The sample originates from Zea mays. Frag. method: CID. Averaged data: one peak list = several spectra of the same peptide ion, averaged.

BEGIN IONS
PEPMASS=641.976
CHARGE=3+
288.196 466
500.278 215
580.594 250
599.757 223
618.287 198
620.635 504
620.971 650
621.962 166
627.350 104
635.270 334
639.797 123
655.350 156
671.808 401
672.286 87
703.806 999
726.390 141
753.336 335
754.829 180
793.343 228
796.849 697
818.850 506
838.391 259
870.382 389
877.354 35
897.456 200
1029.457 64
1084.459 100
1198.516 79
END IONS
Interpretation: ALFSVHAGGGPHM(ox)GADDLR (prob. 99%)
Molecular formula: C82H126N26O26S
Calculated mass: 1922.9057 Da
Order taken from the database: P11-H12, G14-D17, L18-R19
Annotation: 288.196 [y2], 793.343 [y7], 1084.459 [y10], 1198.516 [y12], 599.757 [y12²⁺], 635.270 [y13²⁺], 703.806 [y14²⁺], 753.336 [y15²⁺], 796.849 [y16²⁺], 870.382 [y17²⁺], 580.594 [y17³⁺], 618.287 [y18³⁺], 655.350 [b6], 726.390 [b7], 897.456 [b10], 639.797 [b13²⁺], 818.850 [b17²⁺], 671.808 [y14-CH4SO²⁺], 838.391 [y17-CH4SO²⁺], 500.278 [b5-H2O], 627.350 [a6], 620.635 [p-CH4SO³⁺], 620.971 [p-CH4SO³⁺ isotope]